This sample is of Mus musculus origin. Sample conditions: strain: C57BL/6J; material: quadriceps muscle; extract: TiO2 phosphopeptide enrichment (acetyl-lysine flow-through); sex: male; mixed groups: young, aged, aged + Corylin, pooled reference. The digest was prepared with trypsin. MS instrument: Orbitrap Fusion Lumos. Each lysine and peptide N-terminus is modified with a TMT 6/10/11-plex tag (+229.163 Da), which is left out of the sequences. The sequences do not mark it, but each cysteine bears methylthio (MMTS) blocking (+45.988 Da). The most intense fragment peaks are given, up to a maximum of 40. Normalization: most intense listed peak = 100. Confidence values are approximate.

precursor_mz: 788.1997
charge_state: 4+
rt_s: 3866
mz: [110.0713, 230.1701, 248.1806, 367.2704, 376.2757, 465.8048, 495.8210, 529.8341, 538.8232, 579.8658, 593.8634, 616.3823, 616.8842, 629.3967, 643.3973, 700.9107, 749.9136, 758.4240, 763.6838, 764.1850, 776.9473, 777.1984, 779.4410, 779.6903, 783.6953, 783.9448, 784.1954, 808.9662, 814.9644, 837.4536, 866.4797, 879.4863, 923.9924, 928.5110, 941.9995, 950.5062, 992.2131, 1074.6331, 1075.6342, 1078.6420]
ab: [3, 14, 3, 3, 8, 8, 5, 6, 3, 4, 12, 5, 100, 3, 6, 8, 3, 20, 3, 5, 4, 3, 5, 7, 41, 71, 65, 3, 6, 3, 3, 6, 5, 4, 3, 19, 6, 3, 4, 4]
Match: SKLEQQVDDLESSLEQEKK
Certainty: 60%
Next best: nothing close
Fragment ions: 376.28 -> y1, 367.27 -> y2++, 495.82 -> y4++, 616.88 -> y6++, 950.51 -> b13-H2O++, 783.70 -> parent-H2O++++, 783.94 -> parent-NH3++++, 230.17 -> whole tag, 784.20 -> parent-NH3++++ M+1